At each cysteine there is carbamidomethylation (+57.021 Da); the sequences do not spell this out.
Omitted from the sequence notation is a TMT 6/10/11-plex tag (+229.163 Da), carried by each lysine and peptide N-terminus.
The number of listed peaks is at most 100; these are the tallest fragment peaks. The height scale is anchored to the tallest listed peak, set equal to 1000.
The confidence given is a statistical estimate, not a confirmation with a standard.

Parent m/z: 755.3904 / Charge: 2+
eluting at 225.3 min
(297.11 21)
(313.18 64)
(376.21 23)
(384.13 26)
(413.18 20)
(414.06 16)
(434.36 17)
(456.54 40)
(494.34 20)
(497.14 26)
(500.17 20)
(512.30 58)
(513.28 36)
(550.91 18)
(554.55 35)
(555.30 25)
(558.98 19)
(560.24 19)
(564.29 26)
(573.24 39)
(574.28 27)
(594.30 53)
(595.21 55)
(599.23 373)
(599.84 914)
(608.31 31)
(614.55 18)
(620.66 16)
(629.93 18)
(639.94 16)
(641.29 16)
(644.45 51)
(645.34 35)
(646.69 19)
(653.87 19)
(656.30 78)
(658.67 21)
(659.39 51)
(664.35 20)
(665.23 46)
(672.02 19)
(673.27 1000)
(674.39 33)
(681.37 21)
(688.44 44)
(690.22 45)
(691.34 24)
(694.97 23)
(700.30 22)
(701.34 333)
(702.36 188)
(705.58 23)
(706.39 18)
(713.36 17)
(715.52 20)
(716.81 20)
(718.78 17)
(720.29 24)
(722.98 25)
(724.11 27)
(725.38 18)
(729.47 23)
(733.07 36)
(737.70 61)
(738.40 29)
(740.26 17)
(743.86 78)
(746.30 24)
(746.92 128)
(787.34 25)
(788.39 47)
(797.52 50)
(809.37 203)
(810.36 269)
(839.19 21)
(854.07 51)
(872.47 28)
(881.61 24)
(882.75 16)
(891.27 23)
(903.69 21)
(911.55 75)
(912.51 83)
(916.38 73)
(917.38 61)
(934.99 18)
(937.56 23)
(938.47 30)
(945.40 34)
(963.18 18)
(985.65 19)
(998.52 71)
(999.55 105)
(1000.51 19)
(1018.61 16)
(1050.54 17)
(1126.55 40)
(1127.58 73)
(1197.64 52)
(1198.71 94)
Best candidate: EDVQPLSQAFF (99%)
Molecular formula: C67[13C]4H105N14[15N]O21
Theoretical neutral mass: 1508.7714 Da
Error: -3.4 ppm
Intensity explained: 40%
Bonds covered: 6 of 10
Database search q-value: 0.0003
Precursor neutral mass: 1508.766 Da
Specificity: one end was not made by the enzyme
Order not fixed by the main ion series: E1-V3, P5-L6
Identified fragments: {"y2": 313.18, "y3": 384.13, "y4": 512.30, "b3-18": 555.30, "b3": 573.24, "y5": 599.23, "a4": 673.27, "b4": 701.34, "b4 iso1": 702.36, "y7": 809.37, "b6": 911.55, "y8": 937.56, "b7": 998.52, "b8": 1126.55, "b9": 1197.64}

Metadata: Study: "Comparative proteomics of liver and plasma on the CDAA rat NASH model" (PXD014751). The sample was obtained from Rattus norvegicus. Liver homogenised, or plasma depleted of six abundant proteins; SDS denaturation, TCEP/iodoacetamide, acetone precipitation, trypsin/LysC digest, TMT labelling, high-pH reversed-phase fractionation into 8 fractions; nanoLC C18 75 cm, Orbitrap Fusion Lumos SPS-MS3. For digestion, trypsin was used. The instrument in this experiment was Orbitrap Fusion Lumos; ions were fragmented by CID. Fragment masses are of low resolution, good to about 0.5 m/z.